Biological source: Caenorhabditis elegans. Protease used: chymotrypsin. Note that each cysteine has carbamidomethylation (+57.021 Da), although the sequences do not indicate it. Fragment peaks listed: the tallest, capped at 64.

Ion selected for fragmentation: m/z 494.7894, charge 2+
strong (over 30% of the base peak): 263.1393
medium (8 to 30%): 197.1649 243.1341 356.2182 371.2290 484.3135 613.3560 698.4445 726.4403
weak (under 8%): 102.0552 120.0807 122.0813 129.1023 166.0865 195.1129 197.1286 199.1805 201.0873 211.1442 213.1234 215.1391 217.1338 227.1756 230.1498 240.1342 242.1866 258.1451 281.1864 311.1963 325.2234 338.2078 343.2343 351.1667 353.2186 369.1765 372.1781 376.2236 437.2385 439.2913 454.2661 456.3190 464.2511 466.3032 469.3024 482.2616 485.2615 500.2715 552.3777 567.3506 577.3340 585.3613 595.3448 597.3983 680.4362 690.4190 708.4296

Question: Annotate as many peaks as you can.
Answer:
y2: 263.14
b6: 726.44
b5: 613.36
int(ELL): 356.22
b3: 371.23
b4: 484.31
a6: 698.44
int(EL): 243.13
b5-H2O: 595.34
b3-H2O: 353.22
b2: 258.15
b2-H2O: 240.13
int(LL): 227.18
b4-H2O: 466.30
int(LL-CO): 199.18
int(LLEL): 469.30
a5: 585.36
a4: 456.32
y1: 166.09
b6-H2O: 708.43
y3: 376.22
a3: 343.23
int(EL-CO): 215.14
int(ELL-H2O): 338.21
int(ELLE): 485.26
a2: 230.15
immonium F: 120.08
int(LP): 211.14
immonium E: 102.06

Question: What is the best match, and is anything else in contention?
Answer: KELLELPF, firm, 99%

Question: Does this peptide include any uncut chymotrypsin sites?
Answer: Count: 2. Location: after L3 and L4.

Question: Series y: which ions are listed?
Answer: y1, y2 and y3.

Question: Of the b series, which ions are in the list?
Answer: b2, b3, b4, b5 and b6.